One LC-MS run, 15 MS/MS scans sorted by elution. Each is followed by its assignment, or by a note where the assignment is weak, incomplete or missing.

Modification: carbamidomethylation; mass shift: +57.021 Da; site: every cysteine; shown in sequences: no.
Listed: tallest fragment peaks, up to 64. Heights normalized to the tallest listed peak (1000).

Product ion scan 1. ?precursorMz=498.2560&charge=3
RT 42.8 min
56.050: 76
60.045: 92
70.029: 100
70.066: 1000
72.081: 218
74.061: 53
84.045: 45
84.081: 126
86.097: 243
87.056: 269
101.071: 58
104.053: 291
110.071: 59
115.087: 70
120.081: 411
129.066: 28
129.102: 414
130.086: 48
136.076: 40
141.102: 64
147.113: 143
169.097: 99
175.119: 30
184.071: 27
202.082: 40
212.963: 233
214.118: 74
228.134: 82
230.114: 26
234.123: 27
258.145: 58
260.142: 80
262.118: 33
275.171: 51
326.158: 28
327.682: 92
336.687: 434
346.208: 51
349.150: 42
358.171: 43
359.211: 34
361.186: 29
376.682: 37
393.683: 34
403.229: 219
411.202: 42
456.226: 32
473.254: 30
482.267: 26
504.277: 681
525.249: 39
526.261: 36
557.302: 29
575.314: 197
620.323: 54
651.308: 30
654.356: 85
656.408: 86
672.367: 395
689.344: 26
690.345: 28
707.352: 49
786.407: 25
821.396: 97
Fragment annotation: imm(S) 60.045; imm(P) 70.066; imm(V) 72.081; y1++ 74.061; imm(Q-NH3) 84.045; imm(K-NH3) 84.081; imm(N) 87.056; imm(Q) 101.071; imm(M) 104.053; imm(F) 120.081; int GA 129.066; y1-H2O 129.102; y1-NH3 130.086; int PA-CO 141.102; y1 147.113; int PA 169.097; int SN-H2O 184.071; int SN 202.082; int VN 214.118; int ATG 230.114; int NF-CO 234.123; y2-NH3 258.145; b2 260.142; int NF 262.118; y2 275.171; y7-H2O++ 327.682; y7++ 336.687; y3 346.208; int NFS 349.150; int TGAQ 358.171; b3 359.211; int VNF 361.186; y4 403.229; b7++ 411.202; b4-NH3 456.226; b4 473.254; y5 504.277; int PATGAQ 526.261; y6-H2O 557.302; y6 575.314; b5 620.323; y7-H2O 654.356; y7 672.367; b6-H2O 689.344; b6 707.352; y8 786.407; b7 821.396
Candidate: MKVNFSNPATGAQK, probability 99%

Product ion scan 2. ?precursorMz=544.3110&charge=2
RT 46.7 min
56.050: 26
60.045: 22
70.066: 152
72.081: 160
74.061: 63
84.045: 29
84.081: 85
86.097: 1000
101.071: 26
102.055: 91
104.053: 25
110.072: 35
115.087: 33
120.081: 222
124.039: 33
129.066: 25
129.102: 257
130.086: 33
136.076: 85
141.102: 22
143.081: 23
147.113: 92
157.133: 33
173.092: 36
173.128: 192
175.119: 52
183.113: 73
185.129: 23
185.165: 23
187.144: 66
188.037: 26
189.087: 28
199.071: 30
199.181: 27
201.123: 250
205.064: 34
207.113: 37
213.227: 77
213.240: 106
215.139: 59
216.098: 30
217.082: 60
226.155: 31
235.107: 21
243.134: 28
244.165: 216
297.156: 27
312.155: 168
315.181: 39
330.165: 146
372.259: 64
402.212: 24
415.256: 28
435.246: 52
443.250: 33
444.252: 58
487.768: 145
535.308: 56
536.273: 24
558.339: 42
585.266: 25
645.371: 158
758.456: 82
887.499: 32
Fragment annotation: imm(S) 60.045; imm(P) 70.066; imm(E-H2O) 84.045; imm(K-NH3) 84.081; imm(L/I) 86.097; imm(E) 102.055; y1-H2O 129.102; y1-NH3 130.086; y1 147.113; a2 173.128; b2-H2O 183.113; int SE-CO 189.087; int SE-H2O 199.071; b2 201.123; int EL-CO 215.139; int SE 217.082; y2-H2O 226.155; int EL 243.134; y2 244.165; b3-H2O 312.155; int WK 315.181; b3 330.165; y3 372.259; int SWK 402.212; a4 415.256; y7-H2O++ 435.246; b4 443.250; y7++ 444.252; y8++ 487.768; p-H2O++ 535.308; y4 558.339; y5 645.371; y6 758.456; y7 887.499
Candidate: ISELSWKPK, probability 99%

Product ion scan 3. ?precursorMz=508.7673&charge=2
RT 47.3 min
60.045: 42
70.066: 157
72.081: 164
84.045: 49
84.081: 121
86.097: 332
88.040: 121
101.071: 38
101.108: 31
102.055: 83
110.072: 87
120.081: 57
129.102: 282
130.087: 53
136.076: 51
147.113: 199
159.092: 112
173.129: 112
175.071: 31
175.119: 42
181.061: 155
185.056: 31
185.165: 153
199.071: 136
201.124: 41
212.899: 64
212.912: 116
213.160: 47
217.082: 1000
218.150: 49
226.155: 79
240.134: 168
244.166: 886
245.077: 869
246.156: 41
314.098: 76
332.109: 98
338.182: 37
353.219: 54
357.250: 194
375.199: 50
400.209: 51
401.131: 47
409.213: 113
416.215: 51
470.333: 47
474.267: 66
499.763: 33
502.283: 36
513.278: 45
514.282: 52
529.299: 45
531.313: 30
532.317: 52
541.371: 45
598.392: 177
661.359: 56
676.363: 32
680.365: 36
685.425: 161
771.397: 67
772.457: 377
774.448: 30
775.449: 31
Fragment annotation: imm(S) 60.045; imm(P) 70.066; imm(E-H2O) 84.045; imm(K-NH3) 84.081; imm(L/I) 86.097; a1 88.040; imm(K) 101.108; imm(E) 102.055; y1-H2O 129.102; y1-NH3 130.087; y1 147.113; int SS 175.071; a2 217.082; y2-H2O 226.155; y2 244.166; b2 245.077; b3-H2O 314.098; b3 332.109; y3 357.250; b4-H2O 401.131; y4 470.333; p-H2O++ 499.763; y5 541.371; y6 598.392; y7 685.425; y8 772.457
Candidate: DESSGAILPK, probability 99%

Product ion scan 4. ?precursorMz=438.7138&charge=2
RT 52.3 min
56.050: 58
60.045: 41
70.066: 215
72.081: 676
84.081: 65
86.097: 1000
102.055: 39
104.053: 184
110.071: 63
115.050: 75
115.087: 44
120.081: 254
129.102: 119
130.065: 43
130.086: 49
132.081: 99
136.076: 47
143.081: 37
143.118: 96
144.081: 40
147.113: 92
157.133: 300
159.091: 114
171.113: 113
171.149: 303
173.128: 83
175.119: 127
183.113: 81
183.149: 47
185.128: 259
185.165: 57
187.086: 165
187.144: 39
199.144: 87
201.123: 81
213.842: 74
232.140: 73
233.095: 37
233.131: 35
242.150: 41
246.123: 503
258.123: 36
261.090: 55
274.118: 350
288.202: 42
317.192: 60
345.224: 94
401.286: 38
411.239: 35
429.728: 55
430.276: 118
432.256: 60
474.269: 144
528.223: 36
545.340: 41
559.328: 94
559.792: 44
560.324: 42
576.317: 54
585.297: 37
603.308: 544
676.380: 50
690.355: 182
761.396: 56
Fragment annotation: a1 60.045; imm(L/I) 86.097; imm(E) 102.055; imm(W) 159.091; y1 175.119; y2 232.140; a2 246.123; b2 274.118; y3 345.224; y4 474.269; y5-H2O 585.297; y5 603.308
Candidate: SWEELGR, probability 98%

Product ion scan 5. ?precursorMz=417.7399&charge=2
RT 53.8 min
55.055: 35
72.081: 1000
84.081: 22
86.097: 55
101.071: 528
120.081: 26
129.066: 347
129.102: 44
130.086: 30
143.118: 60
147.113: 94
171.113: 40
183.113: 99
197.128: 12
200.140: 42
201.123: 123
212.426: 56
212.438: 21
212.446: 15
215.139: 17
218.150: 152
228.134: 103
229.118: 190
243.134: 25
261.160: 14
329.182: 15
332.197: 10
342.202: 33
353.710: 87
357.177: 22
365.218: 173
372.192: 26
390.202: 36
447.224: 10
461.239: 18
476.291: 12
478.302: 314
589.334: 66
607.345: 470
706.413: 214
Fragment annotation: imm(V) 72.081; imm(K-NH3) 84.081; imm(L/I) 86.097; a2 101.071; imm(F) 120.081; b2 129.066; y1-H2O 129.102; y1-NH3 130.086; int AV-CO 143.118; y1 147.113; int AV 171.113; a3 200.140; y2-NH3 201.123; int EI-CO 215.139; y2 218.150; b3 228.134; int VE 229.118; int EI 243.134; int IF 261.160; a4 329.182; int IFA 332.197; int VEI 342.202; y6++ 353.710; b4 357.177; y3 365.218; int EIF-H2O 372.192; int EIF 390.202; int EIFA 461.239; y4 478.302; y5-H2O 589.334; y5 607.345; y6 706.413
Candidate: GAVEIFAK, probability 99%

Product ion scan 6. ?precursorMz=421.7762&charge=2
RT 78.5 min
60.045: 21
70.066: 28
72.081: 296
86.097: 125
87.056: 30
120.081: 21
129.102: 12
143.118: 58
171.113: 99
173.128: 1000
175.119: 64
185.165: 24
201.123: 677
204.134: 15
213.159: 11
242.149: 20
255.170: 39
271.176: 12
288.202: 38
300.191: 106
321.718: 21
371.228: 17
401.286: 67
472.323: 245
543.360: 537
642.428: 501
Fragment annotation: a1 60.045; imm(V) 72.081; imm(L/I) 86.097; int VA-CO 143.118; int VA 171.113; a2 173.128; y1 175.119; int LV-CO 185.165; b2 201.123; int LV 213.159; int VAA 242.149; y2-NH3 271.176; y2 288.202; b3 300.191; y6++ 321.718; b4 371.228; y3 401.286; y4 472.323; y5 543.360; y6 642.428
Candidate: SLVAALIR, probability 99%

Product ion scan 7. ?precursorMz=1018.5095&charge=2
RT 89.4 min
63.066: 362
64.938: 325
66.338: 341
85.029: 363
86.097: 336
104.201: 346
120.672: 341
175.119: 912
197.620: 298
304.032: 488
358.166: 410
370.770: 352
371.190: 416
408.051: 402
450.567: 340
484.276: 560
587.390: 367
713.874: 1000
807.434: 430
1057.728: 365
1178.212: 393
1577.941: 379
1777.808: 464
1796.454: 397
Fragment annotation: imm(L/I) 86.097; y1 175.119; b4 371.190; b5 484.276; b8 807.434
Candidate: ADALISVHPTFPAPDDVDR, probability 60%

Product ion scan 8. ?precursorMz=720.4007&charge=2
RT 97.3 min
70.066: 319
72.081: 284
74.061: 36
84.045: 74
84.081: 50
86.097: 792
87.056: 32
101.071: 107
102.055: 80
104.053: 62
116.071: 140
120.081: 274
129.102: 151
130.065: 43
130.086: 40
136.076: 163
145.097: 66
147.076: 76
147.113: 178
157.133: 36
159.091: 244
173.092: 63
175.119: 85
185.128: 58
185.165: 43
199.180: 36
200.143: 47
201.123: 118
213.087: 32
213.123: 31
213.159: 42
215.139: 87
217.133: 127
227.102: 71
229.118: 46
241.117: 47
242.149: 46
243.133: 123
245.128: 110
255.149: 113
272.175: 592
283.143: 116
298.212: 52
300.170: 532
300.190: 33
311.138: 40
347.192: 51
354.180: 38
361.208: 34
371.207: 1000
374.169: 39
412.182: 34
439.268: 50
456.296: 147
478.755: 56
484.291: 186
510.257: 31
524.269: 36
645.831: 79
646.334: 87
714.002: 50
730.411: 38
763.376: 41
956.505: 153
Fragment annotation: imm(P) 70.066; imm(T) 74.061; imm(E-H2O) 84.045; imm(K-NH3) 84.081; imm(L/I) 86.097; imm(N) 87.056; imm(E) 102.055; y1-H2O 129.102; y1-NH3 130.086; int AT-CO 145.097; y1 147.113; int LA-CO 157.133; imm(W) 159.091; int AT 173.092; int LA 185.128; int PE 227.102; a2 272.175; int LAL 298.212; b2 300.170; b3 371.207; int SATN 374.169; a4 456.296; y9++ 478.755; b4 484.291; y7 730.411; y9 956.505
Candidate: WLALPESATNPLK, probability 90%

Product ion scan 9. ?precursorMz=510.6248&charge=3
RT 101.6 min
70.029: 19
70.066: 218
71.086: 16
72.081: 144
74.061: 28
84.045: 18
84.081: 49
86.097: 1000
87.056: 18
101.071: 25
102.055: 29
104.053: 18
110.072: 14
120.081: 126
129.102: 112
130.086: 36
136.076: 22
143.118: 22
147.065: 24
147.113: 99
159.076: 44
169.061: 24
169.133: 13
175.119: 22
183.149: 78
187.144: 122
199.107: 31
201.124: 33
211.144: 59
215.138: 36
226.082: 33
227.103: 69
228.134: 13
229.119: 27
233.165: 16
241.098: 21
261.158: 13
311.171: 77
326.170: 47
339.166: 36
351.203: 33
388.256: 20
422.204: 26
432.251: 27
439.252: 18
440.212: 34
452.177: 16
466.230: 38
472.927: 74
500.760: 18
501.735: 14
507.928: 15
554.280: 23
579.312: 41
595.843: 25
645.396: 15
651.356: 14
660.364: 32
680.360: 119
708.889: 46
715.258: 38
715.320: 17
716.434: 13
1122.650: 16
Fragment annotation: imm(P) 70.066; imm(V) 72.081; y1++ 74.061; imm(E-H2O) 84.045; imm(K-NH3) 84.081; imm(L/I) 86.097; imm(Q) 101.071; imm(E) 102.055; imm(F) 120.081; y1-H2O 129.102; y1-NH3 130.086; y1 147.113; a2 183.149; int PE-CO 199.107; int EV-CO 201.124; b2 211.144; int PE 227.103; int EV 229.119; int PEV 326.170; y3 388.256; y7++ 432.251; b4 439.252; y12+++ 472.927; int PEVLD 554.280; y10++ 595.843; y5 645.396; y11-H2O++ 651.356; y11++ 660.364; y12++ 708.889; y6 716.434
Candidate: LPEVLDFAKELQK, probability 99%

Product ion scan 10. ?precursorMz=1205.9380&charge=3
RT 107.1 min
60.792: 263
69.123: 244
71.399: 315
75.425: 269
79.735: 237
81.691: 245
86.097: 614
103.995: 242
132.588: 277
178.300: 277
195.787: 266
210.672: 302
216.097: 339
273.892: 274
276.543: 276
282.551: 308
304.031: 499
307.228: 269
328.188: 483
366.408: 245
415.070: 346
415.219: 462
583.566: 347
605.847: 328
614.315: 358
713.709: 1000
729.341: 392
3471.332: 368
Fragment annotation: imm(L/I) 86.097; b3 328.188; b4 415.219; b6 614.315; b7 729.341
Candidate: VDLSQADPIANIQEHPQETQVEAPHPPIEVGVSA, probability 60%

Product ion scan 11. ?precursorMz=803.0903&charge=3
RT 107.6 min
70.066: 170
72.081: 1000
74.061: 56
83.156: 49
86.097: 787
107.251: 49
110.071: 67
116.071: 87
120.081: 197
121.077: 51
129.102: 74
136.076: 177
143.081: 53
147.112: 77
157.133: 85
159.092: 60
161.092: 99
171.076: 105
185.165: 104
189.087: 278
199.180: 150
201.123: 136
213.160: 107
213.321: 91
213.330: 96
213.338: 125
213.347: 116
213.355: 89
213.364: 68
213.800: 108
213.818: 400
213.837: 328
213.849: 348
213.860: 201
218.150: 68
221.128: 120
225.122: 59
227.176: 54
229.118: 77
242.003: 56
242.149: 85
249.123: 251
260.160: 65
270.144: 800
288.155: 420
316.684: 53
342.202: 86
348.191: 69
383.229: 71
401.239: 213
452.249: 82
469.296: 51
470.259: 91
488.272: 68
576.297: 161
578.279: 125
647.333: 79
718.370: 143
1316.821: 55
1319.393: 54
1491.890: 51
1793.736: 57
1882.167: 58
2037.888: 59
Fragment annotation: imm(P) 70.066; imm(V) 72.081; y1++ 74.061; imm(L/I) 86.097; imm(H) 110.071; y1-H2O 129.102; int AA 143.081; y1 147.112; imm(W) 159.092; a2 161.092; b2-H2O 171.076; int VL-CO 185.165; b2 189.087; int LL-CO 199.180; y2-NH3 201.123; int VL 213.160; y2 218.150; int LL 227.176; int ID 229.118; a3 260.160; b3-H2O 270.144; b3 288.155; b4-H2O 383.229; b4 401.239; b5-H2O 470.259; b5 488.272; y6 576.297; y7 647.333; y8 718.370
Candidate: STVLSIDWHPNNVLLAAGTAEAK, probability 90%

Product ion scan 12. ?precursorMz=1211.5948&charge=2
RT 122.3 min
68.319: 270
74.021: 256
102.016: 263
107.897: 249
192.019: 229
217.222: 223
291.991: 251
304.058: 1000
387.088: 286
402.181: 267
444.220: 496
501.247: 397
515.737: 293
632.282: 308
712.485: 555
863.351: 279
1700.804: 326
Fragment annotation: b4 402.181; y4 444.220; b5 501.247; b6 632.282
Candidate: AMQAVMPFSIIGSTQDVTTPDGR, probability 60%

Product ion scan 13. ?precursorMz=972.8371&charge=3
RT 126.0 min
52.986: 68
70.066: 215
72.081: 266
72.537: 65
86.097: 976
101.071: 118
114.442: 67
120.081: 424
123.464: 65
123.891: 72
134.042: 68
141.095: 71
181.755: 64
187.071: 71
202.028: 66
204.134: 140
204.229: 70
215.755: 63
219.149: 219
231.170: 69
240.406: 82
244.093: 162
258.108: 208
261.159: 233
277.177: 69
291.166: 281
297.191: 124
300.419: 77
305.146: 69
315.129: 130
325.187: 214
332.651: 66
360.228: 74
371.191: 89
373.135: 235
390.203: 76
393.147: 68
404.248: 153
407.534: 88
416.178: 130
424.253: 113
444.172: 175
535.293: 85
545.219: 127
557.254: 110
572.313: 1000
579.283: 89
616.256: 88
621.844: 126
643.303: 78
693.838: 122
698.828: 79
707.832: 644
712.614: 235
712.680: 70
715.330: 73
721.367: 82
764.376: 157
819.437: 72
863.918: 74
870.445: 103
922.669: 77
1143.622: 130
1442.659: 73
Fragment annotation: imm(P) 70.066; imm(V) 72.081; imm(L/I) 86.097; imm(Q) 101.071; imm(F) 120.081; int AD 187.071; y2 204.134; int DQ 244.093; int QE 258.108; int IF 261.159; y3 291.166; int ADQ 315.129; int PGGI 325.187; int IFV 360.228; int QEI 371.191; int DQE 373.135; int EIF 390.203; y4 404.248; int TADQ 416.178; int PGGIV 424.253; int ADQE 444.172; y5 535.293; y12++ 572.313; b11++ 579.283; y13++ 621.844; b13-H2O++ 698.828; b13++ 707.832; b14++ 764.376; y8 819.437; b8 870.445; y12 1143.622
Candidate: AIVHSYQATADQEIFVPGGIVNAMLSGK, probability 90%

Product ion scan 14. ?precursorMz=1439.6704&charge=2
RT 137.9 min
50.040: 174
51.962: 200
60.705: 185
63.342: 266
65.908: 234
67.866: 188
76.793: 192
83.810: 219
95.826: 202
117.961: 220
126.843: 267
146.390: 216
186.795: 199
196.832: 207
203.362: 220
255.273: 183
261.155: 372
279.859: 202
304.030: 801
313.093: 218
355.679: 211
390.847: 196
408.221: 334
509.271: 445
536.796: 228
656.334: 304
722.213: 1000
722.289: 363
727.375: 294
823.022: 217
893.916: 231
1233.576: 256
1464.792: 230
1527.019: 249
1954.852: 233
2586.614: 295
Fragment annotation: y3 261.155; y4 408.221; y5 509.271; y6 656.334; y7 727.375
Candidate: SWNGQYTVDCNTVSSLPELAFTFGGK, probability 60%

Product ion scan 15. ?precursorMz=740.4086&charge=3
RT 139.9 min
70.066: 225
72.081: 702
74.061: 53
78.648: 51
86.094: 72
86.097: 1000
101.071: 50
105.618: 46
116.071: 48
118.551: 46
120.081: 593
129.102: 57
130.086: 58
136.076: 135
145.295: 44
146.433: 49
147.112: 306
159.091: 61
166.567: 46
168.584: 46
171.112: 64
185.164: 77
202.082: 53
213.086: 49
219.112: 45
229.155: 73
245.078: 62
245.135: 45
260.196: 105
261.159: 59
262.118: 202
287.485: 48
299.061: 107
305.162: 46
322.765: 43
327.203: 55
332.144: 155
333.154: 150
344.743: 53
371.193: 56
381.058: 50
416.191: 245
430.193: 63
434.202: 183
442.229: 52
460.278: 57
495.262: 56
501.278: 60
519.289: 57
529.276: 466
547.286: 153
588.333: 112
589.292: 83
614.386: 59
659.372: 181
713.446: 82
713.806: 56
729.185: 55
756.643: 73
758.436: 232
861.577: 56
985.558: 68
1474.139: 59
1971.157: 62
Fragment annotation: imm(P) 70.066; imm(V) 72.081; y1++ 74.061; imm(L/I) 86.097; imm(Q) 101.071; imm(F) 120.081; y1-H2O 129.102; y1-NH3 130.086; y1 147.112; int GI 171.112; int FA 219.112; y2 260.196; b3 262.118; a4 305.162; int VGGI 327.203; b4 333.154; int PTTA 371.193; b5-H2O 416.191; b5 434.202; int QEAI 442.229; y4 460.278; a6 519.289; b6-H2O 529.276; b6 547.286; y5 588.333; int PTTAAF 589.292; y6 659.372; y7 758.436; y10 985.558
Candidate: GGFATIPTTAAFVGGIVAQEAIK, probability 99%

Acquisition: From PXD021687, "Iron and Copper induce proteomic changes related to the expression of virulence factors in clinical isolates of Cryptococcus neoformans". The biological material was derived from Cryptococcus neoformans VNI. The study asks how combined iron and copper exposure changes the cytoplasmic proteome of two clinical isolates of Cryptococcus neoformans var. grubii VNI with high and low pathogenicity. Each isolate was grown in minimal medium with or without 50 µM iron plus 500 µM copper, in four biological replicates, and the conditions were compared by label-free quantitative proteomics. Sample details: strain: clinical isolate 2807 (VNI); material: cytoplasmic protein extract of yeast cells; medium: minimal medium. Proteolysis was carried out with trypsin. Instrument of acquisition: Q Exactive HF.